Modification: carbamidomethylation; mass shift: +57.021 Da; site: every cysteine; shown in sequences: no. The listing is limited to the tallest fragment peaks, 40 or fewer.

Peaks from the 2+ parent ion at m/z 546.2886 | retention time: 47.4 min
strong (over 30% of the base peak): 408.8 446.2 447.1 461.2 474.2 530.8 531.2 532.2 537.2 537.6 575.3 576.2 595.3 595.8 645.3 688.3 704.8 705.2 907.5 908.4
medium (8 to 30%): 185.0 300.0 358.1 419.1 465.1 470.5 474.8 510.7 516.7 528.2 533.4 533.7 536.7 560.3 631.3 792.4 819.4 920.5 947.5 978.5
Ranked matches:
1. IADFLAEQGK (0.99)
Formula: C49H78N12O16
Bond coverage: 6 of 9
Order not fixed by the main ion series: E7-K10
Identified fragments: b2 (185.0), b3 (300.0), a4 (419.1), y4 (461.2), y5 (532.2), y5+i (533.4), prec-H2O^2 (537.2), b5 (560.3), b6 (631.3), y6 (645.3), y7 (792.4), y8 (907.5), y8+i (908.4), y9 (978.5)

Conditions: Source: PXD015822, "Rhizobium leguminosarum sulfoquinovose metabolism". Sample: Rhizobium cf. leguminosarum. The sample: material: whole cell lysate; treatment: sulfoquinovose. Digestion of the proteins employed trypsin. Setup: LTQ Orbitrap Elite, CID. Fragment masses are of low resolution, good to about 0.5 m/z.